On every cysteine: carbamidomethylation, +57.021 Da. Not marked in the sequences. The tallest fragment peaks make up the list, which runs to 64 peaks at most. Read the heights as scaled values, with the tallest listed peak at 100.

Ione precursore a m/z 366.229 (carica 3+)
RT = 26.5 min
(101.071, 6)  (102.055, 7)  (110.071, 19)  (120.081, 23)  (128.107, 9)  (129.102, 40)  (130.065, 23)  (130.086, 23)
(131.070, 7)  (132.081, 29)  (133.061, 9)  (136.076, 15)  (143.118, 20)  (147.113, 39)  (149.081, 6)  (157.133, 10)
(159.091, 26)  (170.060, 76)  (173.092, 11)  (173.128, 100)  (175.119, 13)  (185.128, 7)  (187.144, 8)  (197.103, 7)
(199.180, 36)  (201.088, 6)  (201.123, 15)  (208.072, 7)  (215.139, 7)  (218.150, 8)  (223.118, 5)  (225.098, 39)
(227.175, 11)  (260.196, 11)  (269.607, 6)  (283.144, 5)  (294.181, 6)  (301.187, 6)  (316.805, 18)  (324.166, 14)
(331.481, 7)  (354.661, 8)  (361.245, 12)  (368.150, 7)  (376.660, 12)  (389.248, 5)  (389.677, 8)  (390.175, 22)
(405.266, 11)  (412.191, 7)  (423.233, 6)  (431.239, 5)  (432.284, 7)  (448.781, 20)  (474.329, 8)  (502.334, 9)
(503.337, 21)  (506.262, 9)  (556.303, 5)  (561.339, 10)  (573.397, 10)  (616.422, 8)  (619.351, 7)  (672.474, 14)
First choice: SISHVVITLK 99%
PTMs: none
Elemental formula: C50H89N13O14
Observed mass: 1095.665 Da
Residues whose order the peaks leave open: S1-I2, H4-V5
Explained peaks:
(101.071, 6)[none]  (102.055, 7)[none]  (110.071, 19)[imm. H]  (120.081, 23)[none]  (128.107, 9)[none]  (129.102, 40)[y1-H2O]  (130.065, 23)[none]  (130.086, 23)[y1-NH3]
(131.070, 7)[none]  (132.081, 29)[none]  (133.061, 9)[none]  (136.076, 15)[none]  (143.118, 20)[none]  (147.113, 39)[y1]  (149.081, 6)[none]  (157.133, 10)[none]
(159.091, 26)[none]  (170.060, 76)[none]  (173.092, 11)[none]  (173.128, 100)[a2]  (175.119, 13)[none]  (185.128, 7)[none]  (187.144, 8)[none]  (197.103, 7)[none]
(199.180, 36)[none]  (201.088, 6)[none]  (201.123, 15)[b2]  (208.072, 7)[none]  (215.139, 7)[none]  (218.150, 8)[none]  (223.118, 5)[none]  (225.098, 39)[none]
(227.175, 11)[none]  (260.196, 11)[y2]  (269.607, 6)[none]  (283.144, 5)[none]  (294.181, 6)[none]  (301.187, 6)[none]  (316.805, 18)[none]  (324.166, 14)[int(SHV)]
(331.481, 7)[none]  (354.661, 8)[none]  (361.245, 12)[y3]  (368.150, 7)[none]  (376.660, 12)[none]  (389.248, 5)[none]  (389.677, 8)[none]  (390.175, 22)[none]
(405.266, 11)[y7++]  (412.191, 7)[none]  (423.233, 6)[int(SHVV)]  (431.239, 5)[none]  (432.284, 7)[none]  (448.781, 20)[y8++]  (474.329, 8)[y4]  (502.334, 9)[none]
(503.337, 21)[none]  (506.262, 9)[none]  (556.303, 5)[none]  (561.339, 10)[none]  (573.397, 10)[y5]  (616.422, 8)[none]  (619.351, 7)[none]  (672.474, 14)[none]

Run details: Material from Arabidopsis thaliana was analysed. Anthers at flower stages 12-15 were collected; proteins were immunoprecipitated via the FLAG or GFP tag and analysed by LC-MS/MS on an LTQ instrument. Recorded for this sample: material: anthers; time: flower stage 12-15; genotype: wild type; extract: anti-FLAG immunoprecipitation. The digesting enzyme was trypsin. How were the spectra acquired? On LTQ, using HCD.